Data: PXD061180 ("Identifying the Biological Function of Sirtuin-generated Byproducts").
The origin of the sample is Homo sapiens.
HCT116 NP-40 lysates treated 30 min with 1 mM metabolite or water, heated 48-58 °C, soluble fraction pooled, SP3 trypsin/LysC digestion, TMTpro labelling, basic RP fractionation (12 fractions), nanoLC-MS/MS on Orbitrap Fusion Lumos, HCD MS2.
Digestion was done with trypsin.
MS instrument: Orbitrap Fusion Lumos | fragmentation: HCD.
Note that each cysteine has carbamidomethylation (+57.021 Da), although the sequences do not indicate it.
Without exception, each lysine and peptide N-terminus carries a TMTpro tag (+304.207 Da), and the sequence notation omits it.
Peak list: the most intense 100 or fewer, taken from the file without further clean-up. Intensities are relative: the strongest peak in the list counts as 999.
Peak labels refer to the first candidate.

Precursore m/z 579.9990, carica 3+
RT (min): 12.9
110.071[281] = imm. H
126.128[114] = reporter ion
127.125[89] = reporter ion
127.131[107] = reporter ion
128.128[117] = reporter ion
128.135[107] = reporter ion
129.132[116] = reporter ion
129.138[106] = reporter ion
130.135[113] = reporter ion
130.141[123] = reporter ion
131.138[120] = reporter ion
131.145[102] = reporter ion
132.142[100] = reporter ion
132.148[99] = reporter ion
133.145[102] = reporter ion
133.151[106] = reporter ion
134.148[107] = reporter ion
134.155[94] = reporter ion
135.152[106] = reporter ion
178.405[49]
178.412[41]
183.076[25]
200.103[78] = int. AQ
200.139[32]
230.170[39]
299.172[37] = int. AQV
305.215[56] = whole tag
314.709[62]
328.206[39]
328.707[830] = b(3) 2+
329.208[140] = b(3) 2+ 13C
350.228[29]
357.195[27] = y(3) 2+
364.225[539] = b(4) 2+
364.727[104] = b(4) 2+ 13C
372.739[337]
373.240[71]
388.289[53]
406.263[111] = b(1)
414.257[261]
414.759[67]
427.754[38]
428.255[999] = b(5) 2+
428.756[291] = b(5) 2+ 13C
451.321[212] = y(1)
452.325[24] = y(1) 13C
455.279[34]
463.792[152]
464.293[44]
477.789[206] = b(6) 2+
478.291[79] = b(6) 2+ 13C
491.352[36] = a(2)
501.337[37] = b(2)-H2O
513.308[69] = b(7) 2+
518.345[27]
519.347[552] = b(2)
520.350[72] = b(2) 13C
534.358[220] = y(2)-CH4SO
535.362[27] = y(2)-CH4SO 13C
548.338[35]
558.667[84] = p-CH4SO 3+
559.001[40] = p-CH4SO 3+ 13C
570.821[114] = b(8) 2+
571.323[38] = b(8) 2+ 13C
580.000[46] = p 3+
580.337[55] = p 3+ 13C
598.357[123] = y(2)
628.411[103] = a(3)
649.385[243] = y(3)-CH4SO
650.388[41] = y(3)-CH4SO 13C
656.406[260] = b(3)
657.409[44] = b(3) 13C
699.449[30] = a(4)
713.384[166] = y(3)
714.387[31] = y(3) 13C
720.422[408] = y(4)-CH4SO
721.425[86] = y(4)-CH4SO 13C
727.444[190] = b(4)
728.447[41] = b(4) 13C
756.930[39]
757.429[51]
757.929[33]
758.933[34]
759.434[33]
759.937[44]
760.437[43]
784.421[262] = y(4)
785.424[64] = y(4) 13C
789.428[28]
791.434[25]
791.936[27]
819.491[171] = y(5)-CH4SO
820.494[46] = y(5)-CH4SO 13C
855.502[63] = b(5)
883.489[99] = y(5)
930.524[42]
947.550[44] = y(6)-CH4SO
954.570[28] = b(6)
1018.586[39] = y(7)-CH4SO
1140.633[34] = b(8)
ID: TLHAQVADM[Oxidation]K [very high]
Mods: oxidation on M9
Molecular formula: C63[13C]14H130N16[15N]4O22S
Source protein: Myosin-9 (MYH9, P35579)
Position in protein: 1361-1370
Species: Homo sapiens
Residues the ladder does not order: none